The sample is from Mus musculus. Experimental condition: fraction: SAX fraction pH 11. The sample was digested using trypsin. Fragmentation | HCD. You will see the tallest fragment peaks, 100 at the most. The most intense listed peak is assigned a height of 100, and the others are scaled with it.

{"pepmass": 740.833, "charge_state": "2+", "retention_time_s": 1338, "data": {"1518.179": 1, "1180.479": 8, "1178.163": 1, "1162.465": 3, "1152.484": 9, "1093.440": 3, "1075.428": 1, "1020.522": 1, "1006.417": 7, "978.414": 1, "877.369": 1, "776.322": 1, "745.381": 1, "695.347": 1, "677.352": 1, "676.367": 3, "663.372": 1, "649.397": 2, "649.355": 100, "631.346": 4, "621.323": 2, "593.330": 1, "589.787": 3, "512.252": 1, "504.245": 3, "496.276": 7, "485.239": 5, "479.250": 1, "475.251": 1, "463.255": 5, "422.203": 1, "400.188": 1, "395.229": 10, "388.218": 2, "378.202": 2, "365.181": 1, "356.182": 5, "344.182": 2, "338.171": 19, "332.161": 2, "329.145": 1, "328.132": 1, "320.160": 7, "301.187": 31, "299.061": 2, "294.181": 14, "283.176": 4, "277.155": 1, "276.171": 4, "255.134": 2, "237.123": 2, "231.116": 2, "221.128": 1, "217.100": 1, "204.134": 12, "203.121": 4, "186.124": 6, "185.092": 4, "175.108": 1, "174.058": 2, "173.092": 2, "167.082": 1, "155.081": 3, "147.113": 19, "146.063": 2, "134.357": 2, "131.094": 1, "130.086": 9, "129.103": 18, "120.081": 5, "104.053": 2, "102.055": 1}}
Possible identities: {"(+42.01)-METRESTESSPGK": "99%"}
Mods: acetylation on the N-terminus
Chemical formula: C58H97N17O26S
Monoisotopic mass: 1479.6511 Da
Bonds covered: 9 of 12
Protein's organism: Mus musculus
Order not shown by the fragments: T3-S6
Ion assignments: 102.055: imm. E, 104.053: imm. M, 129.103: y1-H2O, 130.086: y1-NH3, 146.063: a1, 147.113: y1, 174.058: b1, 186.124: y2-H2O, 204.134: y2, 283.176: y3-H2O, 301.187: y3, 329.145: internal SSPG, 388.218: y4, 475.251: y5, 589.787: y11++, 776.322: b6, 877.369: b7, 978.414: a8, 1006.417: b8, 1075.428: b9-H2O, 1093.440: b9, 1152.484: a10, 1162.465: b10-H2O, 1180.479: b10